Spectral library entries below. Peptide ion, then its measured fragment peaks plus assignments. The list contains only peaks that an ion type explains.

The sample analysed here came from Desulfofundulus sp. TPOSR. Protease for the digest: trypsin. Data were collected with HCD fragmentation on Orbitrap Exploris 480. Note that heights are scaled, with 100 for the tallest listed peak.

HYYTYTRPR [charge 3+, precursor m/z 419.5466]
110.07 100 immonium H
136.08 29 immonium Y
158.09 14 y1-NH3
175.12 16 y1
272.17 11 y2
273.14 15 a2
388.71 15 y6-NH3²⁺
478.75 38 y7²⁺
512.29 12 y4-NH3
560.29 65 y8²⁺
Confidence: 95%

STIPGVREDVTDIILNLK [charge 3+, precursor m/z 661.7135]
147.11 5 y1
161.09 7 a2
171.08 8 b2-H2O
189.09 13 b2
260.20 4 y2
284.16 22 b3-H2O
374.24 7 y3
487.33 11 y4
561.32 10 y15³⁺
561.66 13 y15³⁺ iso1
600.41 9 y5
654.32 4 internal PGVRED
713.50 6 y6
792.96 6 y14²⁺
828.52 5 y7
832.97 7 y15-NH3²⁺
841.48 100 y15²⁺
898.03 8 y16²⁺
929.57 3 y8
Confidence: 99%